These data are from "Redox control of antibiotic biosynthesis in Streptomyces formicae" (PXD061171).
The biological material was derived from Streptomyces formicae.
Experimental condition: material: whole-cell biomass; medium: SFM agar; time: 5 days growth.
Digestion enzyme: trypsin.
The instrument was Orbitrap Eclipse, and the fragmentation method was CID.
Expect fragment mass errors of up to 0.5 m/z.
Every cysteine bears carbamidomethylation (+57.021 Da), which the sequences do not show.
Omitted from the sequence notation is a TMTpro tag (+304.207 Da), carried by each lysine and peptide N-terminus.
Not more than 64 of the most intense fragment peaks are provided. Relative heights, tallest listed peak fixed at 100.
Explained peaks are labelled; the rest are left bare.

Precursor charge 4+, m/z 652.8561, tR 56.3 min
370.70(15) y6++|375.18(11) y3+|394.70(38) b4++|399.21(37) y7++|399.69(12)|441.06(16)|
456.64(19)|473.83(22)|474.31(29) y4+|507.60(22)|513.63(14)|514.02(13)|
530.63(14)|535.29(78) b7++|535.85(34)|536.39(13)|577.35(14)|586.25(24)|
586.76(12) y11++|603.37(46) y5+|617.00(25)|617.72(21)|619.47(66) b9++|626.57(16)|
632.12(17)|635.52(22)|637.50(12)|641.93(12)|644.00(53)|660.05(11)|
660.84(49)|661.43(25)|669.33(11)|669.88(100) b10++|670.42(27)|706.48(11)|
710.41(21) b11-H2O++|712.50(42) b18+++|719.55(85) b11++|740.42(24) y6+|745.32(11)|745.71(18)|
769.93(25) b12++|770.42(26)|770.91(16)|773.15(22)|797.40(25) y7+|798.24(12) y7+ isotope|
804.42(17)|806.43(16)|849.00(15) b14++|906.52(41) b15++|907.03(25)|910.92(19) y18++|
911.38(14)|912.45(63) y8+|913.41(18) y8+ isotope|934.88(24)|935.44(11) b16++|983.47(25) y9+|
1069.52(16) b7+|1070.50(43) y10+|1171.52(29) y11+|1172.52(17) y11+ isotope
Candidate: TRPEPALPATVTSADGHEVTVR
Est. probability: 0.99
Modifications: only the fixed ones | Chemical formula: C106[13C]7H187N31[15N]2O37 | Calculated monoisotopic mass: 2607.3941 Da | Intensity explained: 57% | Bonds covered: 13 of 21 | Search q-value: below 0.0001 | From protein: Heme ABC transporter, cell surface heme and hemoprotein receptor HmuT (KY5_2270, A0A291Q6W2) | Species: Streptomyces formicae | Residues whose order the peaks leave open: T1-E4, P5-L7, P8-A9, T20-R22